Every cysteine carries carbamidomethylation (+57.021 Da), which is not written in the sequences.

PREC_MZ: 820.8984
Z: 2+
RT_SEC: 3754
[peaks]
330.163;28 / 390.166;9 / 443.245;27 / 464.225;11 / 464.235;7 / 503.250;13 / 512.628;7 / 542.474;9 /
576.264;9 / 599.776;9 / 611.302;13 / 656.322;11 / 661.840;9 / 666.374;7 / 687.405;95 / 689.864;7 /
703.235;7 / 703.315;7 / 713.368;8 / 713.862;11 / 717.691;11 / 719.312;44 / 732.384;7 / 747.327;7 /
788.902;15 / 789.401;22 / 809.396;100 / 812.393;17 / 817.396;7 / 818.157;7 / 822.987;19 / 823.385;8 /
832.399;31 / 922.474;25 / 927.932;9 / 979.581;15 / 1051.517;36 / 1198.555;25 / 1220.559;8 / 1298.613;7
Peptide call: TDILM(ox)ELPTFTESK [0.99]
Formula: C72H117N15O26S
Theoretical neutral mass: 1639.8015 Da
Error: -11.7 ppm
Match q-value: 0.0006
Residues the ladder does not order: T1-I3, P8-T9, T11-K14
Fragment matches: 330.16 b3; 390.17 internal LM(ox)E; 443.25 b4; 464.24 y4; 503.25 internal ILM(ox)E; 576.26 internal PTFTE; 599.78 y10++; 611.30 y5; 656.32 y11++; 719.31 b6; 788.90 precursor-CH4SO++; 789.40 precursor-CH4SO++ M+1; 809.40 y7; 812.39 precursor-NH3++; 832.40 b7; 922.47 y8; 1051.52 y9; 1198.56 y10

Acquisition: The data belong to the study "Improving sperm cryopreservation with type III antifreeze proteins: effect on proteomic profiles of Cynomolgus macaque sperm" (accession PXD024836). Sample details: organism: Macaca fascicularis; material: sperm. The protease here was trypsin. What were the spectra measured on? timsTOF Pro.